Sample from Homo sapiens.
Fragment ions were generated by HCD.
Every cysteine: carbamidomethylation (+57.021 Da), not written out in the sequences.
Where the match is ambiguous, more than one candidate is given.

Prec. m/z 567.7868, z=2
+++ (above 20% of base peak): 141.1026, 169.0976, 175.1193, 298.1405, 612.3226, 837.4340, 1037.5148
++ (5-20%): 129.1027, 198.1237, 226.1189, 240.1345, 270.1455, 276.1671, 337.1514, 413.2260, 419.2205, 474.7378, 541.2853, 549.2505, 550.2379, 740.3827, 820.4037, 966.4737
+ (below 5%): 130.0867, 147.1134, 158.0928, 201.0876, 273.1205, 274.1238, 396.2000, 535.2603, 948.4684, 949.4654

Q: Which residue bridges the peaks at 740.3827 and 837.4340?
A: The difference is 97.0513, which corresponds to proline (P), residue mass 97.0528.

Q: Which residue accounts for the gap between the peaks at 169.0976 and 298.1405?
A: The gap amounts to 129.0429; the matching residue is glutamate (E) at residue mass 129.0426.

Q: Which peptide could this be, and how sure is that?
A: PAEPQAQHTR (99%)

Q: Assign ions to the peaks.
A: a(2) at 141.10 | y(1)-NH3 at 158.09 | b(2) at 169.10 | y(1) at 175.12 | internal-PQ-CO at 198.12 | internal-AE at 201.09 | internal-PQ at 226.12 | a(3) at 270.15 | y(2) at 276.17 | b(3) at 298.14 | y(3)-NH3 at 396.20 | y(3) at 413.23 | y(7)++ at 419.22 | y(8)-H2O++ at 474.74 | y(4) at 541.29 | y(5) at 612.32 | y(6) at 740.38 | y(7)-NH3 at 820.40 | y(7) at 837.43 | y(8)-H2O at 948.47 | y(8)-H2O 13C at 949.47 | y(8) at 966.47 | y(9) at 1037.51

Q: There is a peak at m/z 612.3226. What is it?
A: m/z 612.3226 is due to y(5), that is, the last 5 residues (AQHTR), charge 1+.

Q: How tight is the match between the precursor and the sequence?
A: m/z calculated: 567.7862. Resulting error: +1.1 ppm.

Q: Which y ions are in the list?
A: y1, y2, y3, y4, y5, y6, y7, y8 and y9.

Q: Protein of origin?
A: Wolframin (WFS1, O76024), residues 60 to 69.